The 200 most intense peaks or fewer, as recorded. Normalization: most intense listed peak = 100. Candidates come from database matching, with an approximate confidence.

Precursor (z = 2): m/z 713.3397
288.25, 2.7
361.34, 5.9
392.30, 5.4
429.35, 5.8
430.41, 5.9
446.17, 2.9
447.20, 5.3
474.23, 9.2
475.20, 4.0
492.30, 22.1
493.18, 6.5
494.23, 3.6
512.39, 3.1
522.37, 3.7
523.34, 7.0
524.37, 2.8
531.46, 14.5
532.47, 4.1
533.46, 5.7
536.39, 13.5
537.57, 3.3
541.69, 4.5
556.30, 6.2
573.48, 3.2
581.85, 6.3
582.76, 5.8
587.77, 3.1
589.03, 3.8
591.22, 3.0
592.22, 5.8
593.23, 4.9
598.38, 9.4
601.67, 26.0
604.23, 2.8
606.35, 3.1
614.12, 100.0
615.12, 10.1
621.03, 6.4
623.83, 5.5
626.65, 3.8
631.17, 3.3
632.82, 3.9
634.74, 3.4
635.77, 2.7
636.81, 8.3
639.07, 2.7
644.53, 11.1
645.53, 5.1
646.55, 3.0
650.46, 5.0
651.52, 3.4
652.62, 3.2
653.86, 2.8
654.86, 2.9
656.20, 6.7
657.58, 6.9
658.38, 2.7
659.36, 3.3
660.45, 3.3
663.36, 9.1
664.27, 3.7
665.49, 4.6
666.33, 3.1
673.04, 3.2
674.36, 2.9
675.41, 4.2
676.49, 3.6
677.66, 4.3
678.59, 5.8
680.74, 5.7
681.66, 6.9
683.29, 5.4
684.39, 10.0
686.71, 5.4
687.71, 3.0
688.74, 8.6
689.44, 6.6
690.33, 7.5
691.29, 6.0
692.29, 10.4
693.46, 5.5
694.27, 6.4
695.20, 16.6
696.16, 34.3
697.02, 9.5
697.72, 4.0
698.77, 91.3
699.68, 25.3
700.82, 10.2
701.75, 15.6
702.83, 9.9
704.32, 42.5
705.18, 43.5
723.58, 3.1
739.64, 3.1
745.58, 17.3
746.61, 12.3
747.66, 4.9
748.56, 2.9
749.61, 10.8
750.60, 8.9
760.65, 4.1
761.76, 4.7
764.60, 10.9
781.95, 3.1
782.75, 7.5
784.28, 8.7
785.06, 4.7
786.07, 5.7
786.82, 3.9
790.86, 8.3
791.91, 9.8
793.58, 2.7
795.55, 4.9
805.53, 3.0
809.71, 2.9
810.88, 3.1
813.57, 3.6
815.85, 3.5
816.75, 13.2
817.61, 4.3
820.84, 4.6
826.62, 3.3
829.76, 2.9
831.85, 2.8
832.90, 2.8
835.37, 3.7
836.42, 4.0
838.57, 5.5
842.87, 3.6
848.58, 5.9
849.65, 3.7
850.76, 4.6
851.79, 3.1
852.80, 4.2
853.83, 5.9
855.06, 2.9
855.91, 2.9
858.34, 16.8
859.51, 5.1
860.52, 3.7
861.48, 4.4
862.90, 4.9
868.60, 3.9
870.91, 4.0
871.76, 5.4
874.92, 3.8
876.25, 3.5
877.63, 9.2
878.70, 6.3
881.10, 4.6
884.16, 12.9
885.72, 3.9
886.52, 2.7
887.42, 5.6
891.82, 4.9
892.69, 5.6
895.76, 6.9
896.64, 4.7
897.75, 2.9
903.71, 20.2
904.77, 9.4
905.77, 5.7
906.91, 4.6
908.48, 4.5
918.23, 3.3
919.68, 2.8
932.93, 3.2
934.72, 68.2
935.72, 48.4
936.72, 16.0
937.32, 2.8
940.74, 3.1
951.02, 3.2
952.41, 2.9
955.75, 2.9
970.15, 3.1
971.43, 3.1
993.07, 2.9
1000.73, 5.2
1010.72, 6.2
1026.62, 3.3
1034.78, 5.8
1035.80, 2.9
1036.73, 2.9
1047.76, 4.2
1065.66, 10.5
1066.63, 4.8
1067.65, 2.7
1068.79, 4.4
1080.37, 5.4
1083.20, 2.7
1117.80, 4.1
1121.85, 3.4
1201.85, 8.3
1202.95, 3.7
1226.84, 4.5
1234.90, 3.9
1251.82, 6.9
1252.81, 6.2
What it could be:
* FDEMSATIDQIR (firm, 99%)
Mods: none
Molecular formula: C60H96N16O22S
Monoisotopic mass: 1424.6606 Da
Mass error: +3.0 ppm
Bonds covered: 6 of 11
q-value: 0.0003
Observed mass: 1424.665 Da
Matched peaks:
531.46  y4
644.53  y5
745.58  y6
816.75  y7
903.71  y8
392.30  b3
523.34  b4
663.36  b6-H2O
704.32  parent-H2O^2
524.37  b4 13C
532.47  y4 13C
645.53  y5 13C
664.27  b6-H2O 13C
817.61  y7 13C
904.77  y8 13C

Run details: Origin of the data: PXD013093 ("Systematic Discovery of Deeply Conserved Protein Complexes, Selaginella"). Species sampled: Selaginella moellendorffii. Sample conditions: run type: fraction series; material: green tissue; extract: native protein extract, size exclusion chromatography; fraction: SEC fraction 06. The digestion used trypsin. The instrument in this experiment was Orbitrap Fusion Lumos. Fragment m/z values are accurate only to about 0.5.